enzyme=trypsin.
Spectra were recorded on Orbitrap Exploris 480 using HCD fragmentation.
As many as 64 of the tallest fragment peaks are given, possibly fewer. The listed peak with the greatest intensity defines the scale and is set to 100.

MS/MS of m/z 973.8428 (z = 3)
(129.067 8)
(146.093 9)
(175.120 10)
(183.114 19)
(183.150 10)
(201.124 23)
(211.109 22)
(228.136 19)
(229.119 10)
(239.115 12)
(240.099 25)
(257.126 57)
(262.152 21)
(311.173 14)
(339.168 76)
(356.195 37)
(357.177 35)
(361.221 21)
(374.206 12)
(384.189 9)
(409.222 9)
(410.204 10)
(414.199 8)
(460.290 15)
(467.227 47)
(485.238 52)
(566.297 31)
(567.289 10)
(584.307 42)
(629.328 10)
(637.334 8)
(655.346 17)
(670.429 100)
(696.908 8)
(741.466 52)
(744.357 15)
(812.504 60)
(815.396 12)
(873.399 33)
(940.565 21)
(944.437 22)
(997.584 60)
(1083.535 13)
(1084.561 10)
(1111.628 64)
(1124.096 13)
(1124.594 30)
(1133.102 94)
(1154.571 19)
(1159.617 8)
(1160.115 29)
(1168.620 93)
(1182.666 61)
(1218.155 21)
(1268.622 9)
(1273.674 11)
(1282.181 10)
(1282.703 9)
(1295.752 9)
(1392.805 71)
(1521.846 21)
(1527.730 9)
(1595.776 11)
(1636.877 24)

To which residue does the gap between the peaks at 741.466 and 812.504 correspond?
The gap comes to 71.038. The residue that fits is alanine (A), residue mass 71.037.

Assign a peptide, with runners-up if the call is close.
1) EVQQVAPTNTSKDEPIANGQAAPIVVSR (99%)

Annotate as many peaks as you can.
175.120: y1, 201.124: a2, 211.109: b2-H2O, 228.136: internal VQ, 229.119: b2, 257.126: internal QQ, 262.152: y2, 339.168: b3-H2O, 356.195: internal VQQ, 357.177: b3, 361.221: y3, 384.189: internal APTN, 414.199: internal PTNT, 460.290: y4, 467.227: b4-H2O, 485.238: b4, 566.297: b5-H2O, 584.307: b5, 629.328: internal PTNTSK, 637.334: b6-H2O, 655.346: b6, 670.429: y6, 696.908: y14^2, 741.466: y7, 812.504: y8, 940.565: y9, 997.584: y10, 1111.628: y11, 1124.096: y22-H2O^2, 1124.594: y22-NH3^2, 1133.102: y22^2, 1159.617: y23-H2O^2, 1160.115: y23-NH3^2, 1168.620: y23^2, 1182.666: y12, 1218.155: y24^2, 1273.674: y25-NH3^2, 1282.181: y25^2, 1295.752: y13, 1392.805: y14, 1521.846: y15, 1527.730: b14, 1636.877: y16